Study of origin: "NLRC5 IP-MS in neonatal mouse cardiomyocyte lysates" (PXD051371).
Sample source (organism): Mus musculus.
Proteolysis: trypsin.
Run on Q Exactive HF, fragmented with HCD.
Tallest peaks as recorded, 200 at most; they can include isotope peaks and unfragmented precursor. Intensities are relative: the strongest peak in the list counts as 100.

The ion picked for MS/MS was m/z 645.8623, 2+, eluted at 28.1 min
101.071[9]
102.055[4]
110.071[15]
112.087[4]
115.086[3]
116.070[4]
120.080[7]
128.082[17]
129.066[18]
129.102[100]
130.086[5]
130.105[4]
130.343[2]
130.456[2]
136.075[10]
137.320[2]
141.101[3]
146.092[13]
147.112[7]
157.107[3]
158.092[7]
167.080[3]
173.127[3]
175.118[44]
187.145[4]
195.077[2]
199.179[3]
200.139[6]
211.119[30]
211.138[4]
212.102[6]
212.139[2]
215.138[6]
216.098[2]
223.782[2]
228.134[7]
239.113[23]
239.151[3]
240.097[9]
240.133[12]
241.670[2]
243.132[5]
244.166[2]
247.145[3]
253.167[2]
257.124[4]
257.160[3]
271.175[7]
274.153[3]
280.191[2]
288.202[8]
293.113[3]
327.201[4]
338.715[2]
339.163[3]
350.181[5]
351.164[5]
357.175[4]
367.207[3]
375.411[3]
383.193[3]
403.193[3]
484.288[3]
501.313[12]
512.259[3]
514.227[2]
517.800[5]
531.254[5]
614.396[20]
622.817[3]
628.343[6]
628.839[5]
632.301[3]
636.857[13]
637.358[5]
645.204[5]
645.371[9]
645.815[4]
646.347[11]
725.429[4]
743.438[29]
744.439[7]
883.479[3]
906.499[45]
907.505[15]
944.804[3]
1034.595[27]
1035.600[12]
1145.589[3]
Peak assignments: 101.071 a1, 102.055 imm. E, 112.087 imm. R-NH3, 136.075 imm. Y, 157.107 y1-H2O, 158.092 y1-NH3, 175.118 y1, 200.139 int(IN-CO), 215.138 int(EI-CO), 228.134 int(IN), 239.113 b2-H2O, 240.097 b2-NH3, 243.132 int(EI), 257.124 b2, 257.160 int(QK), 271.175 y2-NH3, 288.202 y2, 293.113 int(YE), 327.201 int(INV), 339.163 b5²⁺, 357.175 int(EIN), 367.207 b3-H2O, 484.288 y4-NH3, 501.313 y4, 517.800 y8²⁺, 531.254 b4-NH3, 614.396 y5, 636.857 prec-H2O²⁺, 637.358 prec-H2O²⁺ isotope, 725.429 y6-H2O, 743.438 y6, 744.439 y6 isotope, 906.499 y7, 907.505 y7 isotope, 1034.595 y8, 1035.600 y8 isotope
Rank 1: QQKYEINVLR 0.99
Mods: none
Formula: C57H95N17O17
Calculated monoisotopic mass: 1289.7092 Da
Precursor mass error: +0.7 ppm
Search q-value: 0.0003
Organism: Mus musculus
Neutral mass: 1289.710 Da